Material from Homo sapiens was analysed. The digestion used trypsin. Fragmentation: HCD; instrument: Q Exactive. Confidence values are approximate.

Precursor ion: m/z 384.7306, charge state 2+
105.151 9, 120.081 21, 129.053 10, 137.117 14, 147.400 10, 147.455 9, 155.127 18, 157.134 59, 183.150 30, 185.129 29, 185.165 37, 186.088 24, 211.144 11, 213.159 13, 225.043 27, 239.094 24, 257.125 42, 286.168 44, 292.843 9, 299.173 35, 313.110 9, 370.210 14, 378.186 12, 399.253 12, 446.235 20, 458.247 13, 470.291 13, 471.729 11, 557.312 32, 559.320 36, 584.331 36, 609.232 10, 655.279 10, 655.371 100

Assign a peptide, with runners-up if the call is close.
IANAIMK[Label:13C(6)15N(2)] 0.99

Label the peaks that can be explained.
655.371 = y6, 157.134 = a2, 286.168 = y2, 257.125 = ANA internal, 584.331 = y5, 299.173 = b3, 185.129 = b2, 186.088 = AN internal, 155.127 = y1, 370.210 = b4, 137.117 = y1-H2O, 470.291 = y4, 399.253 = y3

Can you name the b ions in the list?
b2, b3 and b4.

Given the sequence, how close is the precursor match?
+1.5 ppm, based on a calculated m/z of 384.7300.

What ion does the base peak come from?
mz=655.371; ion=y6; description=the last 6 residues (ANAIMK), charge 1+

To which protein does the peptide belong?
Fumarate hydratase, mitochondrial (FH, P07954), residues 116 to 122.